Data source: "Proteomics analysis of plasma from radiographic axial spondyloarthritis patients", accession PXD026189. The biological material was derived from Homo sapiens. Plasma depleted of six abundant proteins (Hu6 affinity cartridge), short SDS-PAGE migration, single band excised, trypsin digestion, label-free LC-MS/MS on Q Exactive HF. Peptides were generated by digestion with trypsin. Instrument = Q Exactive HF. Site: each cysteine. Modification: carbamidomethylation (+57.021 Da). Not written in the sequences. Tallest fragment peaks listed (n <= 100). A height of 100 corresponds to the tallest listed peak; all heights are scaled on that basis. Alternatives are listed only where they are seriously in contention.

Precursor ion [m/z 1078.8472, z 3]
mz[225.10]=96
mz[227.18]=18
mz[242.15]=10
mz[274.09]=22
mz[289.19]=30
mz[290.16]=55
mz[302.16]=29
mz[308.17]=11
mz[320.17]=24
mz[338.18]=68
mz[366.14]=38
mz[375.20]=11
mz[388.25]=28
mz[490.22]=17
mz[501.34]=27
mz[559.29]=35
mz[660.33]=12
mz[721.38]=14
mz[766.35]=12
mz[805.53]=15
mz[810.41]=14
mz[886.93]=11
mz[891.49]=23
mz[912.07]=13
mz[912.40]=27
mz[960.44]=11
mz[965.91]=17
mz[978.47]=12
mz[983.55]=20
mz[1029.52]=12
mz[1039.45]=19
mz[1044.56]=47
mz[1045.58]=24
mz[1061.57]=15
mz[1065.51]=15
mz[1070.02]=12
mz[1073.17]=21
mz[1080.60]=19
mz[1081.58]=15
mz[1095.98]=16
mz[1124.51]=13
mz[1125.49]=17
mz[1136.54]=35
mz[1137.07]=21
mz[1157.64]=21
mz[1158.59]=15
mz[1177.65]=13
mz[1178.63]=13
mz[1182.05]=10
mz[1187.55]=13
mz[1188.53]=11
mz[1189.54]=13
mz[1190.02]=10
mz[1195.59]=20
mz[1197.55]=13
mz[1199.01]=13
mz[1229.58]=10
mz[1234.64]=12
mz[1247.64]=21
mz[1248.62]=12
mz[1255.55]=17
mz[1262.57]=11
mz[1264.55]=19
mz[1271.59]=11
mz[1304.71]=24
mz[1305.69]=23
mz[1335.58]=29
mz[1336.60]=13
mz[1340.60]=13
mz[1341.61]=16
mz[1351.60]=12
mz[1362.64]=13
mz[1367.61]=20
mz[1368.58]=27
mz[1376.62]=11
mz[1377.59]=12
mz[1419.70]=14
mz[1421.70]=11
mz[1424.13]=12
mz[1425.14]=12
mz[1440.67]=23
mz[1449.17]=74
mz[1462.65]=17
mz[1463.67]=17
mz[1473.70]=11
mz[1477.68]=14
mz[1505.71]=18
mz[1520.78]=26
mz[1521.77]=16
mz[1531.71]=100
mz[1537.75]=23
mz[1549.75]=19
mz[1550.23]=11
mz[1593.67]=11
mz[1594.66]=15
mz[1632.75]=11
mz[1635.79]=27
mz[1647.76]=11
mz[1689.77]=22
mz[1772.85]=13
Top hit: HSIPVFCHSSFYHDTDFLGEELDIVAAK
Confidence in the match: 99%
PTMs: only the fixed ones | Monoisotopic mass: 3233.5128 Da | Explained intensity: 37% | Bonds covered: 15 of 27 | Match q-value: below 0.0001 | From protein: Coagulation factor XI (F11, P03951) | Organism: Homo sapiens | Measured neutral mass: 3233.520 Da
Fragment matches: [(225.10, "b2"), (242.15, "VAA internal"), (289.19, "y3"), (320.17, "b3-H2O"), (338.18, "b3"), (388.25, "y4"), (501.34, "y5"), (886.93, "y16++"), (960.44, "b8-H2O"), (965.91, "b16++"), (978.47, "b8"), (1039.45, "b17++"), (1044.56, "y10"), (1065.51, "b9"), (1073.17, "parent-NH3+++"), (1095.98, "b18++"), (1124.51, "b19++"), (1157.64, "y11"), (1197.55, "y21++"), (1304.71, "y12"), (1367.61, "b23++"), (1424.13, "b24++"), (1440.67, "y25-NH3++"), (1449.17, "y25++"), (1462.65, "b12"), (1473.70, "b25++"), (1505.71, "y26++"), (1520.78, "y14"), (1635.79, "y15"), (1772.85, "y16")]